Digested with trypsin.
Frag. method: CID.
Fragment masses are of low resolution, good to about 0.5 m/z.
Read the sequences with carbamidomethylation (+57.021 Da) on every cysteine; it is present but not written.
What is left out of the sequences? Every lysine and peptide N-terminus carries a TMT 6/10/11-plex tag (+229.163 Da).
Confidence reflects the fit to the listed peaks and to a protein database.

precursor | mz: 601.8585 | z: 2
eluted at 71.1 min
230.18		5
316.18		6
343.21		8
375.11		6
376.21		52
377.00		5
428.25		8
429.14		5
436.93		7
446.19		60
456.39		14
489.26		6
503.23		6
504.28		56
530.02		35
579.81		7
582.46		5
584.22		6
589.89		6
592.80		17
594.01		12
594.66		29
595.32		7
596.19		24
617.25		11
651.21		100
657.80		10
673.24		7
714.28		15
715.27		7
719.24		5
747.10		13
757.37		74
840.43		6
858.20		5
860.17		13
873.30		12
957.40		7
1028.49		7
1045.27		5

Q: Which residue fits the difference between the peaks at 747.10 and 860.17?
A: Gap: 113.07 | Match: leucine or isoleucine (L/I) | Residue mass: 113.08

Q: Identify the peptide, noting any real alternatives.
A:
  LLWDTVAR [0.99]

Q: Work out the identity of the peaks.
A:
  343.21 b1
  428.25 a2
  446.19 y4
  456.39 b2
  592.80 precursor-H2O(2+)
  747.10 y6
  757.37 b4
  840.43 b5-H2O
  860.17 y7
  957.40 b6
  1028.49 b7

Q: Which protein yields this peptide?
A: Phospholipid-transporting ATPase ABCA3 (Abca3, Q8R420), residues 1552 to 1559.

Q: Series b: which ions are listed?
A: b1, b2, b4, b6 and b7.

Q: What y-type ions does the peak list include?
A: y4, y6 and y7.

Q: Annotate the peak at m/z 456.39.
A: The ion at m/z 456.39 is b2, corresponding to the first 2 residues (LL), charge 1+.